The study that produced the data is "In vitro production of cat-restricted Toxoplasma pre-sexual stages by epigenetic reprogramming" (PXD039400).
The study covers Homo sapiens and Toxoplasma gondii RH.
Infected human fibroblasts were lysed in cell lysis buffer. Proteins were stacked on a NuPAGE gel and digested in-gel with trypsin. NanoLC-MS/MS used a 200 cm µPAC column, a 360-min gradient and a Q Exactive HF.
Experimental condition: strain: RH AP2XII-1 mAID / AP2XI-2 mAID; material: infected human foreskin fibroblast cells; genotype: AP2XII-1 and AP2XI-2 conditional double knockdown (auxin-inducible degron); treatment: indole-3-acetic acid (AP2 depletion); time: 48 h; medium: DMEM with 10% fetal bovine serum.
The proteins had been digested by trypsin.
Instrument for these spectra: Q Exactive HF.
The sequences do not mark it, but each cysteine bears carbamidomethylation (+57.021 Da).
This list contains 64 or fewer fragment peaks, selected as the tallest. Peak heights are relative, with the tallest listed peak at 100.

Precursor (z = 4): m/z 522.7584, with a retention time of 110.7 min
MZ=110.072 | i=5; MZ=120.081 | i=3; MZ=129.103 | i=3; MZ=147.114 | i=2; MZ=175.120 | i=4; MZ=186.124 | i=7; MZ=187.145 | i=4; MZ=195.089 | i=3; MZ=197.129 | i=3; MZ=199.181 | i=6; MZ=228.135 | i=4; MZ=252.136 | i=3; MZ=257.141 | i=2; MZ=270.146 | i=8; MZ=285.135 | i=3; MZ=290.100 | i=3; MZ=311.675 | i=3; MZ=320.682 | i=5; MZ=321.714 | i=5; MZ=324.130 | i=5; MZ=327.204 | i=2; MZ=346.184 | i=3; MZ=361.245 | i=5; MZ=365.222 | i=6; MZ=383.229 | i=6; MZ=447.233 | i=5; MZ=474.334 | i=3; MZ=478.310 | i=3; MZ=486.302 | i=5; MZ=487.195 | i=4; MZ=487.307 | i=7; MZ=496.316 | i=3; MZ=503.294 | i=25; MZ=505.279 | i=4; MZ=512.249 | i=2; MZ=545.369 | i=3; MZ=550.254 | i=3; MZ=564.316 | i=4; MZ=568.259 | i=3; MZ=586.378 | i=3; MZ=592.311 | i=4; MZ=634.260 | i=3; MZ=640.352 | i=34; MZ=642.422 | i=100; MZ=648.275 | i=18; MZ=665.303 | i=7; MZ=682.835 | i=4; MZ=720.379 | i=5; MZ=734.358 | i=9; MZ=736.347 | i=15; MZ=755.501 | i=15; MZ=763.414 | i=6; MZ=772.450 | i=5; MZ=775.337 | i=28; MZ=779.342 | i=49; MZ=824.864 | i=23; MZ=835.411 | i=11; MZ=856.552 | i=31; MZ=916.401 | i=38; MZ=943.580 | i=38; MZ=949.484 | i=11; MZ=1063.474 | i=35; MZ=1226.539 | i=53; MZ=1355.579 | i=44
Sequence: ILNVVGHEYFHNW[Dioxidation]TGNR 0.90
Calculated monoisotopic mass: 2086.9973 Da
Precursor neutral mass: 2087.004 Da
What each peak is:
175.120,y1
346.184,y3
447.233,y4
665.303,y5
779.342,y6
916.401,y7
1063.474,y8
1226.539,y9
1355.579,y10
775.337,y12^2
824.864,y13^2
550.254,y13^3
648.275,y5-NH3
199.181,a2
195.089,GH internal
228.135,LN internal
257.141,FH-CO internal
285.135,FH internal
324.130,GHE internal
327.204,LNV internal
487.195,GHEY internal
110.072,imm(H)
120.081,imm(F)